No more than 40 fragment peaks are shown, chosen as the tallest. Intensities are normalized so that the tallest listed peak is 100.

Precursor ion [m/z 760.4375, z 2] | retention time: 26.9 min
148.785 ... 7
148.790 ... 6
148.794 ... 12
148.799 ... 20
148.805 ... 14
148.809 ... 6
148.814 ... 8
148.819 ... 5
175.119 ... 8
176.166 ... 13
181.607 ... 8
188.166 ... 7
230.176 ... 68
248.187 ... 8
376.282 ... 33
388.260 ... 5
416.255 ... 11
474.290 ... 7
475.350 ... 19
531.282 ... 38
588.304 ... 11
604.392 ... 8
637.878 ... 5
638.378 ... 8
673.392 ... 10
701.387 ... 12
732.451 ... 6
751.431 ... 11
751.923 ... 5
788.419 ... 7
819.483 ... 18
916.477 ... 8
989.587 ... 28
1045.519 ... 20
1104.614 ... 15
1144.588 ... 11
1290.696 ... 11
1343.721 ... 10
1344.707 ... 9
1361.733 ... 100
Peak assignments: b2+ 531.282, y1+ 376.282, y7+ 989.587, b7+ 1045.519, y2+ 475.350, y5+ 819.483, y8+ 1104.614, b4+ 701.387, b3+ 588.304, b8+ 1144.588, b1+ 416.255, precursor-H2O++ 751.431, a4+ 673.392, b6+ 916.477, y3+ 604.392, b5+ 788.419, y4+ 732.451, a1+ 388.260, precursor-NH3++ 751.923
Peptide call: [+229.1629]-WDGLSQEVK[+229.1629]
Confidence: almost certain
Modified residues: a TMT 6/10/11-plex tag on the N-terminus and a TMT 6/10/11-plex tag on K9
Monoisotopic mass: 1518.8448 Da
Error: +10.3 ppm
Matched intensity: 45%
Bonds covered: 8 of 8
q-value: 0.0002
From protein: GTPase Der (der, P0A6P6)
Position in protein: 323-331
Species: Escherichia coli
Residues whose order the peaks leave open: none

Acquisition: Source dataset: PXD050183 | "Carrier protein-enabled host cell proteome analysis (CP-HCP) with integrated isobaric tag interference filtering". This one is from Escherichia coli. Proteolysis was carried out with trypsin. Measured on Orbitrap Fusion (HCD).